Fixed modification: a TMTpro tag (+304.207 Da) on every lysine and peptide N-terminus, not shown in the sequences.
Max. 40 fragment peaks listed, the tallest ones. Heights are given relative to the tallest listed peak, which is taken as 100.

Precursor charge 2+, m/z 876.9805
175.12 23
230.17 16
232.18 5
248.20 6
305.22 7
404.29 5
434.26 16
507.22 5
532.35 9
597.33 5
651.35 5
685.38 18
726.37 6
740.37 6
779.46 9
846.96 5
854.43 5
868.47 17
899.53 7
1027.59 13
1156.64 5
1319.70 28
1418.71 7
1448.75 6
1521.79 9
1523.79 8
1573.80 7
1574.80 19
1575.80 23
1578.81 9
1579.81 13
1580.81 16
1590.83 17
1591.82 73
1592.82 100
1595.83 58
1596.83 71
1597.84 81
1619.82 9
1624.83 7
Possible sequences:
1) EYEQYKER, 99%
Mods: only the fixed ones
Precursor mass error: +7.1 ppm
Share of listed intensity explained: 18%
Cleavages seen: 5 of 7
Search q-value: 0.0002
Organism: Mus musculus
Measured neutral mass: 1751.946 Da
Order taken from the database: Y5-E7
Fragment annotation: 175.12 y1; 899.53 y4; 1027.59 y5; 1156.64 y6; 1319.70 y7; 434.26 b1; 597.33 b2; 726.37 b3; 854.43 b4; 651.35 y7-H2O++; 868.47 parent-NH3++; 305.22 cleaved tag

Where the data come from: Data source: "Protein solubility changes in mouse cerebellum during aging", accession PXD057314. The sample was sourced from Mus musculus. The study examines how protein solubility in mouse cerebellum changes with age, profiling soluble and insoluble (insolubilome) tissue fractions. Samples were pooled in one 18-plex TMT set, and each run is one basic pH reverse phase fraction of that pooled mix. The sample: run type: fraction series; material: cerebellum; fraction: 54. The peptides result from digestion with trypsin. Peptides were fragmented with HCD and the spectra were recorded on Orbitrap Exploris 480.